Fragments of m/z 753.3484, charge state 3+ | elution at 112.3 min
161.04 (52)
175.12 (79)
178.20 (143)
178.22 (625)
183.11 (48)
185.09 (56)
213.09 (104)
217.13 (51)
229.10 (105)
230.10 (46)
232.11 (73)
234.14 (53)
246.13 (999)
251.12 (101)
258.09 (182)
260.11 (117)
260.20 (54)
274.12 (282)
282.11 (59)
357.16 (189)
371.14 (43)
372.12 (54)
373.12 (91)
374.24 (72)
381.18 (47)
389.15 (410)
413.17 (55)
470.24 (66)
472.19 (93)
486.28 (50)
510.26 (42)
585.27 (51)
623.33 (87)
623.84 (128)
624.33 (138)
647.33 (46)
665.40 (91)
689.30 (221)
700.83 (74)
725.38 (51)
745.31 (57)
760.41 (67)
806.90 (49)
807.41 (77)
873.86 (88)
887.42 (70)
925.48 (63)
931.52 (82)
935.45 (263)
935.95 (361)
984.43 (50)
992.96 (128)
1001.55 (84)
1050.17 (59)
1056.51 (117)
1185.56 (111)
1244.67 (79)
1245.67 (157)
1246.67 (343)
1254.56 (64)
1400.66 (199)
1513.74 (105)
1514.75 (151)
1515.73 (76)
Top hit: C(+57.02)LDPC(+57.02)VISQEMMEKYNIK (high)
Modified residues: carbamidomethylation on C1 and carbamidomethylation on C5 | Precursor mass error: -0.8 ppm | Bonds covered: 10 of 17 | Neutral mass: 2257.023 Da | Order not shown by the fragments: C1-L2, P4-C5, S8-Q9, E10-M11, M12-E13, K14-Y15, I17-K18
Annotated peaks: y2 260.20; y3 374.24; y5 665.40; y7 925.48; y9 1185.56; y11 1400.66; y11^2+ 700.83; y12 1513.74; y13^2+ 806.90; y15^2+ 935.45; y16^2+ 992.96; b2 274.12; b3 389.15; b6 745.31; b3-H2O 371.14; a2 246.13; int(PC(+57.02)V) 357.16; int(DPC(+57.02)) 373.12; int(PC(+57.02)VI) 470.24; int(DPC(+57.02)V) 472.19; y13^2+ M+1 807.41; y15^2+ M+1 935.95; y12 M+1 1514.75

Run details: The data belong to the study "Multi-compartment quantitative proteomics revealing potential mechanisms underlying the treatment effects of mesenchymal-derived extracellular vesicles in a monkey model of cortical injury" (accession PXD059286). The biological source of the sample is Macaca mulatta. The sample: material: depleted plasma; health: cortical injury of primary motor cortex; time: 14 days after injury (before second infusion). The peptides result from digestion with trypsin. Peptides were fragmented with HCD and the spectra were recorded on Orbitrap Fusion Lumos.